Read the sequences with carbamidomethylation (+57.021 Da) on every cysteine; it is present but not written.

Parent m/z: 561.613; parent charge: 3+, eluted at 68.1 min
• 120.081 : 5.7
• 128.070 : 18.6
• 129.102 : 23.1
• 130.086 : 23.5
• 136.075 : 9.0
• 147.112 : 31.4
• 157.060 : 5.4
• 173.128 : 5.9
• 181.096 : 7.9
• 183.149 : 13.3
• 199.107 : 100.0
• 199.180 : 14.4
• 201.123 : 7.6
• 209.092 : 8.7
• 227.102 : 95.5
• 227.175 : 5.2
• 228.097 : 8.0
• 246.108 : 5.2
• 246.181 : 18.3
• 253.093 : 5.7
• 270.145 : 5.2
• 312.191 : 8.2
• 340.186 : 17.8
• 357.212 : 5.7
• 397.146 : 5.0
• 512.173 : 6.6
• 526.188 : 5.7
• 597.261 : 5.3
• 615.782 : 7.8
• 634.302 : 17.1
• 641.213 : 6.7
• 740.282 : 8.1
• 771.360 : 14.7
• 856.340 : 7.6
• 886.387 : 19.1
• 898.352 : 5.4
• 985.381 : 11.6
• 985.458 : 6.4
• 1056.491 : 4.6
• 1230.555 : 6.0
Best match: [Delta:H(2)C(2)]-EALLSSAVDHGSDEVK
Assignment confidence: strong
PTMs: an acetaldehyde adduct on the N-terminus | Intensity explained: 82% | Backbone bonds with an ion: 10 of 15 | Species: Homo sapiens | Precursor neutral mass: 1681.817 Da
Annotation:
mz,ion
128.070,a1
129.102,y1-H2O
130.086,y1-NH3
147.112,y1
173.128,int. LS-CO
199.107,a2
199.180,int. LL-CO
201.123,int. LS
209.092,b2-H2O
227.102,b2
227.175,int. LL
228.097,int. SSA-H2O
246.108,int. SSA
246.181,y2
253.093,int. DH
312.191,a3
340.186,b3
357.212,y3-H2O
397.146,int. DHGS
615.782,y12(2+)
634.302,y6
771.360,y7
886.387,y8
985.458,y9
1056.491,y10
1230.555,y12

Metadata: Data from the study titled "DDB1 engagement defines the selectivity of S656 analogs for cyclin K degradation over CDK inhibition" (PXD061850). Origin (species): Homo sapiens. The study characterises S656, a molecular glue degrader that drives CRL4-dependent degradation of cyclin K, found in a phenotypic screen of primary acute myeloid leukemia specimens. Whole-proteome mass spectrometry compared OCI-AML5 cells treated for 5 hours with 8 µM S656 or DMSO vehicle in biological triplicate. Conditions of this sample: strain: OCI-AML5; material: cells. Cleaved with trypsin. MS instrument: Q Exactive HF | fragmentation: HCD.